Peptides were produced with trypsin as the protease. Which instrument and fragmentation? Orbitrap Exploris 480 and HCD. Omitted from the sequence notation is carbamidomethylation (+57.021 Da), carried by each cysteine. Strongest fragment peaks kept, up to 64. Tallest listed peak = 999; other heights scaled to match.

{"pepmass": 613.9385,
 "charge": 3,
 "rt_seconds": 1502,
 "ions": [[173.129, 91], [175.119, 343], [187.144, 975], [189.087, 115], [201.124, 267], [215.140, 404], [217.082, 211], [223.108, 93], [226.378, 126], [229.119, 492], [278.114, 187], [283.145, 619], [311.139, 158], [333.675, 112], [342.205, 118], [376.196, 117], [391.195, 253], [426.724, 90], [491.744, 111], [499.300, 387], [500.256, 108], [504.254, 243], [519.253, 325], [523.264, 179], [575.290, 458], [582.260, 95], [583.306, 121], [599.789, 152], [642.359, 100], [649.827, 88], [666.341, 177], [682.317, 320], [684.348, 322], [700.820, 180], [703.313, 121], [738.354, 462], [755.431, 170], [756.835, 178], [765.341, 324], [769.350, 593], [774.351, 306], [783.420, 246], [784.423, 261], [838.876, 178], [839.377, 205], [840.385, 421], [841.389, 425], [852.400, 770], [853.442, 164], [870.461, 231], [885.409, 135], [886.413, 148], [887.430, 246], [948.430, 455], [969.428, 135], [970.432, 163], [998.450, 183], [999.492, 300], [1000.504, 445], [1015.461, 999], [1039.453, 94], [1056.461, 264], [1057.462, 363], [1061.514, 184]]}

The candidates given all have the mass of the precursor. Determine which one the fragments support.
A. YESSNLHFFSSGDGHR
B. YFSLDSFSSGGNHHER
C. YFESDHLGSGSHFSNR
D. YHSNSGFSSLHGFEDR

C, which is YFESDHLGSGSHFSNR.

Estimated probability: 0.99
Identified fragments:
m/z 175.119: y1
m/z 283.145: a2
m/z 311.139: b2
m/z 376.196: y3
m/z 523.264: y4
m/z 599.789: y11^2
m/z 700.820: y13^2
m/z 756.835: y14-NH3^2
m/z 765.341: y14^2
m/z 838.876: y15^2
m/z 839.377: y15^2+i
m/z 948.430: y9
m/z 1061.514: y10
Probable co-eluting peptide: RPPTMTVSEASYQSER (3+), giving y3 391.195, y4 519.253, b5 583.306, y5 682.317, b6 684.348, y6 769.350, b7 783.420, y7 840.385, y8 969.428, b9 999.492, y9 1056.461